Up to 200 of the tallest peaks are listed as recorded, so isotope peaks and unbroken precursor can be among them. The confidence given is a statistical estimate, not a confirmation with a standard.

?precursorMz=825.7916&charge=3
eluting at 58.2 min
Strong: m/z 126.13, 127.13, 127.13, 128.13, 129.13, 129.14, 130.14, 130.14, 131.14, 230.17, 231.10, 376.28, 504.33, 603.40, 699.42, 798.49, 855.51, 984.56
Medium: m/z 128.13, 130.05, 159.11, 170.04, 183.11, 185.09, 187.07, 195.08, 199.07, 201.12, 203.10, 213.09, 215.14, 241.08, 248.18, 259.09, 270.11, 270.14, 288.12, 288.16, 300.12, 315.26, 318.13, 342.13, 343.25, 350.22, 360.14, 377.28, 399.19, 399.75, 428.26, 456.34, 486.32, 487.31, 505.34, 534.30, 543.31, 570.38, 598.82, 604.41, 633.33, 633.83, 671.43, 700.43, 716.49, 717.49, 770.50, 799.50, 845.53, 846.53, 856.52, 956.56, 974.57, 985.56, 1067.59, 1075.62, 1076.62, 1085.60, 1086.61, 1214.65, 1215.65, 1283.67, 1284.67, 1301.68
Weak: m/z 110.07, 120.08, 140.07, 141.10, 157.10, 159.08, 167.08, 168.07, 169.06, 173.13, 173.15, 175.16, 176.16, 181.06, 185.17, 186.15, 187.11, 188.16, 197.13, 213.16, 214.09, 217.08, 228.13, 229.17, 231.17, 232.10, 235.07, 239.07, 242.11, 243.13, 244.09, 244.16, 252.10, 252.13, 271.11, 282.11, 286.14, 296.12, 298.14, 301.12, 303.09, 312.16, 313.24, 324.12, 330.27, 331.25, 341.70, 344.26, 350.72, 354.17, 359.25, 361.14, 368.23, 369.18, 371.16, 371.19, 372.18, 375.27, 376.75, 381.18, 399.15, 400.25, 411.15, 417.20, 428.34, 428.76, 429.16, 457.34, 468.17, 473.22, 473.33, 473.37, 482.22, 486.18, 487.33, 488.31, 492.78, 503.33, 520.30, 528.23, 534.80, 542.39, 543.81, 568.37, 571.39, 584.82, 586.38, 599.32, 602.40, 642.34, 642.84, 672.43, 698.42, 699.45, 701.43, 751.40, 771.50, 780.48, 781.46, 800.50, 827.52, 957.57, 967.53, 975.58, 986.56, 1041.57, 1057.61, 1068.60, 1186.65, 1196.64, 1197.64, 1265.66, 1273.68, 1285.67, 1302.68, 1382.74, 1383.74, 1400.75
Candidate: [TMT6plex]-LINEVGETESVTEEIVQK[TMT6plex]
Probability: 0.99
Formula: C102[13C]8H185N23[15N]2O38
Theoretical neutral mass: 2474.3521 Da
Bonds covered: 17 of 17
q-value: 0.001
Precursor neutral mass: 2474.353 Da
Residues the ladder does not order: none
What each peak is:
126.13	reporter
127.13	reporter
127.13	reporter
128.13	reporter
128.13	reporter
129.13	reporter
129.14	reporter
130.14	reporter
130.14	reporter
131.14	reporter
157.10	internal-VG
159.08	internal-GE-CO
159.11	internal-SV-CO
169.06	internal-GE-H2O
173.13	internal-VT-CO
183.11	internal-VT-H2O
185.17	internal-IV-CO
187.07	internal-GE
187.11	internal-SV
199.07	internal-ES-H2O
201.12	internal-VT
203.10	internal-ET-CO
213.09	internal-ET-H2O
213.16	internal-IV
214.09	internal-ET-H2O 13C
215.14	internal-EI-CO
217.08	internal-ES
228.13	internal-IN
230.17	intact tag
231.10	internal-ET
231.17	intact tag 13C
232.10	internal-ET 13C
241.08	internal-EE-H2O
243.13	internal-EI
244.09	internal-NE
244.16	y2-NH3 2+
259.09	internal-EE
270.11	internal-GET-H2O
270.14	internal-SVT-H2O
271.11	internal-GET-H2O 13C
286.14	internal-EVG
288.12	internal-GET
288.16	internal-SVT
300.12	internal-TES-H2O
301.12	internal-TES-H2O 13C
315.26	a1
318.13	internal-TES
342.13	internal-ETE-H2O
343.25	b1
344.26	b1 13C
354.17	internal-EEI-H2O
359.25	y1-NH3
360.14	internal-ETE
361.14	internal-ETE 13C
372.18	internal-EEI
376.28	y1
377.28	y1 13C
417.20	internal-TESV
428.34	a2
456.34	b2
457.34	b2 13C
473.22	internal-TEEI
486.32	y2-H2O
487.31	y2-NH3
487.33	y2-H2O 13C
488.31	y2-NH3 13C
504.33	y2
505.34	y2 13C
542.39	a3
570.38	b3
571.39	b3 13C
586.38	y3-NH3
603.40	y3
604.41	y3 13C
671.43	a4
672.43	a4 13C
699.42	b4
699.45	y4-NH3
700.43	b4 13C
701.43	b4 13C2
716.49	y4
717.49	y4 13C
770.50	a5
771.50	a5 13C
780.48	b5-H2O
781.46	b5-NH3
798.49	b5
799.50	b5 13C
800.50	b5 13C2
827.52	y5-H2O
845.53	y5
846.53	y5 13C
855.51	b6
856.52	b6 13C
956.56	y6-H2O
957.57	y6-H2O 13C
967.53	b7-NH3
974.57	y6
975.58	y6 13C
984.56	b7
985.56	b7 13C
986.56	b7 13C2
1057.61	y7-H2O
1067.59	b8-H2O
1068.60	b8-H2O 13C
1075.62	y7
1076.62	y7 13C
1085.60	b8
1086.61	b8 13C
1186.65	a9
1196.64	b9-H2O
1197.64	b9-H2O 13C
1214.65	b9
1215.65	b9 13C
1273.68	a10
1283.67	b10-H2O
1284.67	b10-H2O 13C
1285.67	b10-H2O 13C2
1301.68	b10
1302.68	b10 13C
1382.74	b11-H2O
1383.74	b11-H2O 13C
1400.75	b11

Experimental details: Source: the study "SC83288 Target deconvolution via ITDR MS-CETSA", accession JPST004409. Sampled organism(s): Plasmodium falciparum. The sample: run type: fraction series; material: live cells; treatment: SC83288 dose series and vehicle (DMSO); thermal challenge temperature: 37 °C; TMT channels: 10-point SC83288 concentration range and DMSO; fraction: 8. The digestion used trypsin. Fragmentation was carried out by HCD, with Q Exactive as the instrument.